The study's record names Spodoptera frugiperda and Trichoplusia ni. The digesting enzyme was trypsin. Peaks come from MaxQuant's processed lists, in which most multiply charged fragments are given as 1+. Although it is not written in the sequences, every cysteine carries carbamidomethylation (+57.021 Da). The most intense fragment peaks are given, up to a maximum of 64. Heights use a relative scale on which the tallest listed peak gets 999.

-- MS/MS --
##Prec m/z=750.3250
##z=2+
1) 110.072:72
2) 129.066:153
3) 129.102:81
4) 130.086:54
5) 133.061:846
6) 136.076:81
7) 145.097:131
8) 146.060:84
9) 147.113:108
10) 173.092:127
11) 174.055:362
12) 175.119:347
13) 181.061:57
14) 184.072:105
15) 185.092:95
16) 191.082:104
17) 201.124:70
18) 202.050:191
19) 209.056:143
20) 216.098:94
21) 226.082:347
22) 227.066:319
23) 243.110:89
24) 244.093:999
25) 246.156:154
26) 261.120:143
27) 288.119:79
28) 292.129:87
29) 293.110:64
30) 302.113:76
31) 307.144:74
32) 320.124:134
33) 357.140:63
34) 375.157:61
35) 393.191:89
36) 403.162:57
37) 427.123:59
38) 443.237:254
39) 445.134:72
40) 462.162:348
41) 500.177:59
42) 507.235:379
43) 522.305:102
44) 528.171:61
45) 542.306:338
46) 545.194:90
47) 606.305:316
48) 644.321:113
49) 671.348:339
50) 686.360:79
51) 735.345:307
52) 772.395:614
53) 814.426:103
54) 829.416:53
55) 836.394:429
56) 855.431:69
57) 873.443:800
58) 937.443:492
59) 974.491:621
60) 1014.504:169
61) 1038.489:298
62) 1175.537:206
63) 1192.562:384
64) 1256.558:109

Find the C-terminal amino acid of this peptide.
R = arginine.

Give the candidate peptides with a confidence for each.
DQW(diox)TTTEVNM(ox)AR
Confidence in the match: 0.90
Alternative assignments: none

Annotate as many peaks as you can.
244.093 -> b2, 873.443 -> y8-CH4SO, 974.491 -> y9-CH4SO, 772.395 -> y7-CH4SO, 937.443 -> y8, 836.394 -> y7, 1192.562 -> y10-CH4SO, 507.235 -> y4, 462.162 -> b3, 226.082 -> b2-H2O, 175.119 -> y1, 671.348 -> y6-CH4SO, 542.306 -> y5-CH4SO, 227.066 -> b2-NH3, 606.305 -> y5, 735.345 -> y6, 1038.489 -> y9, 443.237 -> y4-CH4SO, 246.156 -> y2, 1256.558 -> y10, 216.098 -> a2, 545.194 -> b4-H2O, 393.191 -> y3, 445.134 -> b3-NH3

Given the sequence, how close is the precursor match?
The error is -0.2 ppm, given a calculated m/z of 750.3252.

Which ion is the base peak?
Ion b2 is the peak at m/z 244.093: the first 2 residues (DQ), charge 1+.

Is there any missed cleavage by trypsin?
None.

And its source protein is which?
Prefoldin subunit 3 (LOC118276432, A0A2H1VZL9, Spodoptera frugiperda), residues 155 to 166 (not unique: other genes encoding it, 1).